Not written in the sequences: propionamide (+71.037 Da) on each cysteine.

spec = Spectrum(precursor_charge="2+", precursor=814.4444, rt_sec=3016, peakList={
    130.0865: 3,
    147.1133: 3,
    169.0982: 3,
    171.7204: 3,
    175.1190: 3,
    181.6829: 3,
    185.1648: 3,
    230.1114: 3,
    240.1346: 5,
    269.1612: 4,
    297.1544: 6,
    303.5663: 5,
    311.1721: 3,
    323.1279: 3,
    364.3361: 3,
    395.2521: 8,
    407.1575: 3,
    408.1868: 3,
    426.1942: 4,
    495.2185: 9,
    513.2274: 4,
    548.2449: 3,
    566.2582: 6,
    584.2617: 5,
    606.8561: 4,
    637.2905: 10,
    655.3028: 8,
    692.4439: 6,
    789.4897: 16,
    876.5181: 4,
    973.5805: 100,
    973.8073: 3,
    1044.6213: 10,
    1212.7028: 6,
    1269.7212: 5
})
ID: AASEGPAAPSPPPPLLR (confidence 99%)
Modifications: none; Theoretical neutral mass: 1626.8730 Da; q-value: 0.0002; Taxon: Bos taurus; Precursor neutral mass: 1626.874 Da; Order taken from the database: A1-S3, P12-L16
Fragment assignments: 973.5805 y9+, 789.4897 y7+, 1044.6213 y10+, 637.2905 b8-H2O+, 495.2185 b6-H2O+, 655.3028 b8+, 692.4439 y6+, 297.1544 internal GPAA, 1212.7028 y12+, 566.2582 b7-H2O+, 584.2617 b7+, 240.1346 internal PAA, 1269.7212 y13+, 876.5181 y8+, 513.2274 b6+, 606.8561 y12++, 175.1190 y1+, 230.1114 b3+

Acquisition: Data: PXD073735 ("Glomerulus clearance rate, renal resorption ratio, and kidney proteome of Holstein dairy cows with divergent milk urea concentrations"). Sample source (organism): Bos taurus. The sample: strain: German Holstein; material: kidney cortex and medulla; medium: total mixed ration, 15% crude protein. The peptides result from digestion with trypsin. Acquisition instrument: Q Exactive HF.